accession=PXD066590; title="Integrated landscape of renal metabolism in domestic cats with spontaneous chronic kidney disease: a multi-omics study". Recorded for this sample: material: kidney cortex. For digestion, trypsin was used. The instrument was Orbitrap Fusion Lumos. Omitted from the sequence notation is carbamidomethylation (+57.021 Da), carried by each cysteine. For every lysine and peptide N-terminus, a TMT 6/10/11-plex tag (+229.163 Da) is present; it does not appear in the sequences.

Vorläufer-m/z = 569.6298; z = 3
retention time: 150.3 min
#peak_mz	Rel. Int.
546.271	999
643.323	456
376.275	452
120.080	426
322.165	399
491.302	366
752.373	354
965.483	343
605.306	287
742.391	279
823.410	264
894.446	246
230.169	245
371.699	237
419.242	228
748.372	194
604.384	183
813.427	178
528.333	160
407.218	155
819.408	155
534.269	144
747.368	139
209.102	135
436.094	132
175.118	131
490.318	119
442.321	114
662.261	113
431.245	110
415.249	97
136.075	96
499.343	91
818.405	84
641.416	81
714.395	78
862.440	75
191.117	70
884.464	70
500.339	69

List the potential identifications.
SNDPVAAAFADMLR
Estimated confidence: confident

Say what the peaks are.
immonium F: 120.080
y1: 175.118
intact tag: 230.169
y3: 419.242
b2: 431.245
y4: 534.269
b3: 546.271
y5: 605.306
b4: 643.323
a5: 714.395
b5: 742.391
y6: 752.373
b6: 813.427
y7: 823.410
b7: 884.464
y8: 894.446
y9: 965.483

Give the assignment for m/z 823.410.
Peak at m/z 823.410, assigned y7: the last 7 residues (AFADMLR), charge 1+.

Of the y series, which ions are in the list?
y1, y3, y4, y5, y6, y7, y8 and y9.

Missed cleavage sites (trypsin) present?
There are none.

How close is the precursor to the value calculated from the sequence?
theoretical_mz=569.6293; error=+0.9 ppm.